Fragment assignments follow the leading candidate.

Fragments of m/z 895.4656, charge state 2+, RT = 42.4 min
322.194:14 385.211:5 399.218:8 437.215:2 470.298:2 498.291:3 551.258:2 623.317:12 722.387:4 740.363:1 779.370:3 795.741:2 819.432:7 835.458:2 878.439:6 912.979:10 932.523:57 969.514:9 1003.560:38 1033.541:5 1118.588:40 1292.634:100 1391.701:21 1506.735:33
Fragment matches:
* 437.215 = y3 +DFR
* 623.317 = y5 +SV
* 722.387 = y6 +V
* 932.523 = y8 +PL
* 1003.560 = y9 +A
* 1118.588 = y10 +D
* 1292.634 = y11 +C[Propionamide]
* 1391.701 = y12 +V
* 1506.735 = y13 +D
* 498.291 = b5
* 470.298 = a5
Best hit: GILDVC[Propionamide]DAPLVSVDFR
How sure: probable
Modified residues: propionamide on C6
Calculated monoisotopic mass: 1788.9080 Da
Explained intensity: 81%
Bonds covered: 9 of 15
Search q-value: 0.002
Precursor neutral mass: 1788.917 Da

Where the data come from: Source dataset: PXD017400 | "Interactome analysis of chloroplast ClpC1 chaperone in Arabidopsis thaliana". The sample was taken from Arabidopsis thaliana. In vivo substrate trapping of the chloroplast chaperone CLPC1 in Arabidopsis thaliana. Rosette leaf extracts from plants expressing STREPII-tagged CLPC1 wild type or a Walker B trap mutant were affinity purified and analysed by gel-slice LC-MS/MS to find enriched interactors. Sample details: material: rosette leaf, StrepTactin affinity eluate. Digestion enzyme: trypsin. The peptides were measured on Q Exactive.